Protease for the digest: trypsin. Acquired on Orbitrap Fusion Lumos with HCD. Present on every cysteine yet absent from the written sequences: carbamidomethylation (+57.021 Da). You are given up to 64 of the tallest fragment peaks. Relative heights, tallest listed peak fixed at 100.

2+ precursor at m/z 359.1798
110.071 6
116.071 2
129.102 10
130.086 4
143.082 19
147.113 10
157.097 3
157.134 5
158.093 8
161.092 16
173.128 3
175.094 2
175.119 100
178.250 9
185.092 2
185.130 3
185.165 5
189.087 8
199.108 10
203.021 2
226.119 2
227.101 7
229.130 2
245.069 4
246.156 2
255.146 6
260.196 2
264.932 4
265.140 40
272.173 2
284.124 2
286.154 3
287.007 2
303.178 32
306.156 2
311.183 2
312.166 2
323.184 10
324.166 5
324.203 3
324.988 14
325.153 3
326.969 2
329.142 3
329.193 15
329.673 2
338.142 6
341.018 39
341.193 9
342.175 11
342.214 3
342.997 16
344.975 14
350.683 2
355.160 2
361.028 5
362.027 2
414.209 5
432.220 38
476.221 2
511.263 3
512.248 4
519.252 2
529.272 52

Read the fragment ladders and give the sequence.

Taking the precursor at m/z 359.1798 with its charge of 2+, we get a neutral mass of 716.345 Da.

With water plus a proton (19.018) as the starting point, the y ladder from the C-terminus reads:
y1 175.119: +156.101 = R
y2 246.156: +71.037 = A
y3 303.178: +57.022 = G
y4 432.220: +129.042 = E
y5 529.272: +97.052 = P
Taking the last y ion from MH+ leaves 188.08 = a gap that fits G + M, or S + T (order open)

Result: [188.08]PEGAR, incomplete where a mass is shown.

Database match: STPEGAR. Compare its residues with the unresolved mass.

Gap 188.08 -> ST (188.080)
Whole peptide: calculated 716.345 Da, measured 716.345.

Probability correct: 98%
Ions assigned: 175.119 y1; 246.156 y2; 303.178 y3; 432.220 y4; 529.272 y5; 265.140 y5^2; 189.087 b2; 158.093 y1-NH3; 229.130 y2-NH3; 286.154 y3-NH3; 414.209 y4-H2O; 511.263 y5-H2O; 512.248 y5-NH3; 161.092 a2; 199.108 internal-TP; 227.101 internal-PE; 284.124 internal-PEG; 355.160 internal-PEGA